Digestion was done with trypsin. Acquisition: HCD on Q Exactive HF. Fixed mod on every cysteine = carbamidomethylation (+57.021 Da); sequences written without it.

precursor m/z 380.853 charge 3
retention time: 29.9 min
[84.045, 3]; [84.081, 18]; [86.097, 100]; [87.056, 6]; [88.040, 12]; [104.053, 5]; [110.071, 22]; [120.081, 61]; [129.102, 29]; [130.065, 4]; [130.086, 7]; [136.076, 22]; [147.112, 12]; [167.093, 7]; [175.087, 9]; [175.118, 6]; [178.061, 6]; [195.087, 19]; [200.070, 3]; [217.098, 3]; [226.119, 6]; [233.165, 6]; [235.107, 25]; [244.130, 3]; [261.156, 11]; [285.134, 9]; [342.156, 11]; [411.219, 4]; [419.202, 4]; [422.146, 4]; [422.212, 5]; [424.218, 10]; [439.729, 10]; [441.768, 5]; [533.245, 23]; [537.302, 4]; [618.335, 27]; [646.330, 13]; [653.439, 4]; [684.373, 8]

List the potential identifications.
DFGHFLYNK, confident, 99%

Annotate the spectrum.
| m/z | ion |
|---|---|
| 84.081 | imm(K-NH3) |
| 86.097 | imm(L/I) |
| 87.056 | imm(N) |
| 88.040 | a1 |
| 110.071 | imm(H) |
| 120.081 | imm(F) |
| 129.102 | y1-H2O |
| 130.086 | y1-NH3 |
| 136.076 | imm(Y) |
| 147.112 | y1 |
| 167.093 | int GH-CO |
| 195.087 | int GH |
| 235.107 | a2 |
| 244.130 | y2-NH3 |
| 261.156 | y2 |
| 285.134 | int HF |
| 342.156 | int FGH |
| 411.219 | y6(2+) |
| 424.218 | y3 |
| 439.729 | y7(2+) |
| 537.302 | y4 |
| 684.373 | y5 |

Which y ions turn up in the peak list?
y1, y2, y3, y4, y5, y6 and y7.